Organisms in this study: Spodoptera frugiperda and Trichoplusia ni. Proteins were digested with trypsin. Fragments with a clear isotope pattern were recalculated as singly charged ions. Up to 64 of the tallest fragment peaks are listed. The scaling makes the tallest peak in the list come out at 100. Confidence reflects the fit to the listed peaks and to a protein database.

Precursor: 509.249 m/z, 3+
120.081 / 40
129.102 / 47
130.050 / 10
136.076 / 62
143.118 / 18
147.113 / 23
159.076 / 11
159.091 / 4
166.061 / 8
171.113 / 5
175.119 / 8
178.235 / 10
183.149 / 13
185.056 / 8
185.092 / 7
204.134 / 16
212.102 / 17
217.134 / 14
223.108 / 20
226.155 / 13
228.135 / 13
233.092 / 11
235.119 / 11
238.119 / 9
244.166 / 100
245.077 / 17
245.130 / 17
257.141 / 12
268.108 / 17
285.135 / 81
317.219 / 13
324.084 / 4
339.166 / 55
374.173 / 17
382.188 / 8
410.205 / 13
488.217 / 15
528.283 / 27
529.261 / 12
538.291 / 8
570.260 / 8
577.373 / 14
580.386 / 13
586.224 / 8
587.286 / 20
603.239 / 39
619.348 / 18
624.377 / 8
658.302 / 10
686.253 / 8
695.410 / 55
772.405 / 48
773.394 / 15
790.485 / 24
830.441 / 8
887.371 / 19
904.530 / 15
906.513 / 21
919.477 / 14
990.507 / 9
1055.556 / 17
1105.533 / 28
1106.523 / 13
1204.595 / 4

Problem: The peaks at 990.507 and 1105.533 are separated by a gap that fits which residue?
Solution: The spacing of 115.026 matches aspartate (D), whose residue mass is 115.027.

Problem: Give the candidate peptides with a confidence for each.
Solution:
1) YSAVDAFPHLYDK (secure, 99%)

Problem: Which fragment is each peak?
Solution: 136.08 imm(Y), 772.41 y6, 129.10 y1-18, 120.08 imm(F), 1105.53 y9, 147.11 y1, 223.11 a2, 919.48 y7, 233.09 b2-18, 990.51 y8, 382.19 FPH internal, 538.29 y4, 1204.60 y10

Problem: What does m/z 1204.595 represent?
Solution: Assignment for m/z 1204.595: y10, i.e. the last 10 residues (VDAFPHLYDK), charge 1+.